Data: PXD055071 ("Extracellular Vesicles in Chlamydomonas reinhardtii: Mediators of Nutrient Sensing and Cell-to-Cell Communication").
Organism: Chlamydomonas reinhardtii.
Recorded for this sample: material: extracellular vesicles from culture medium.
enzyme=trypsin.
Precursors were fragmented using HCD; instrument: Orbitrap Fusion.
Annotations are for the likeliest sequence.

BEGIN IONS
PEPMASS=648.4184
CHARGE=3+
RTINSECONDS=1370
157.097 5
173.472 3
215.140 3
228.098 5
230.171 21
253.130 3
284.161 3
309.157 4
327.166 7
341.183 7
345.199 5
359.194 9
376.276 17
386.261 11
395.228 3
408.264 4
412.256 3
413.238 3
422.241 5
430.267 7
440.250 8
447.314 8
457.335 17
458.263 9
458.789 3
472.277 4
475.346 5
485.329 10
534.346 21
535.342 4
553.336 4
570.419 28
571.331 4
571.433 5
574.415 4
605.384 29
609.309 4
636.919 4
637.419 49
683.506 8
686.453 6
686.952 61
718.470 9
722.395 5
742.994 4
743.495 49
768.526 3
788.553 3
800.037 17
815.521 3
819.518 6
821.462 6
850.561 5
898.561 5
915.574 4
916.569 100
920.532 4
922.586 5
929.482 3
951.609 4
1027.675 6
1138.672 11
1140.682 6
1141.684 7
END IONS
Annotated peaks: b2 157.097, int TL 215.140, tag ion 230.171, b4-H2O 327.166, int GSTL 359.194, y1 376.276, a5 430.267, b5-H2O 440.250, y2 447.314, int VK(+229.16) 457.335, b5 458.263, y7++ 458.789, y3 534.346, b6-H2O 553.336, int IVK(+229.16) 570.419, y4 605.384, y8++ 637.419, int LIVK(+229.16) 683.506, y9++ 686.952, y5 718.470, y10++ 743.495, y11++ 800.037, y6 819.518, y12++ 850.561, y7-H2O 898.561, y7 916.569, y14++ 922.586, b8 1027.675
Best match: VGSTLIVK(+229.16)PTIASAK(+229.16)
Estimated probability: 0.99
Also possible: nothing close
Neutral mass: 1942.233 Da
Stretches of unproven order: none